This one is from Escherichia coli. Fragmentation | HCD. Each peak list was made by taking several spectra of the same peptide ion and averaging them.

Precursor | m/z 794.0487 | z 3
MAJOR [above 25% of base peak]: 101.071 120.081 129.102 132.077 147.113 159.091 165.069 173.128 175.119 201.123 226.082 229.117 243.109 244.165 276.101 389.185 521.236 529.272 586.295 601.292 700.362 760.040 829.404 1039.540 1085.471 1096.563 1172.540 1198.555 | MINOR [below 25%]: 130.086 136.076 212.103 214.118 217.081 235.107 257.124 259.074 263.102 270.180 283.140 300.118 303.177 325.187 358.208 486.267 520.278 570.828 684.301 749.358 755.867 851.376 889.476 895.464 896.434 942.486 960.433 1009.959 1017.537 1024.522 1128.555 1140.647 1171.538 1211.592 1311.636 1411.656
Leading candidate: NQWN(+0.98)VNIVGSQDGYFKPEQR
Reliability: tentative
Runners-up: NQWNVN(+0.98)IVGSQDGYFKPEQR, tentative
Protein: UDP-N-acetyl-D-mannosaminuronic acid transferase (wecG, P27836) | Protein positions: 130-149 | Taxon: Escherichia coli
Annotation for the first candidate:
  101.07 immonium Q
  120.08 immonium F
  136.08 immonium Y
  159.09 immonium W
  175.12 y1+
  226.08 b2-NH3+
  243.11 b2+
  303.18 y2+
  529.27 y4+
  755.87 y13++
  1024.52 y8+
  1411.66 y12+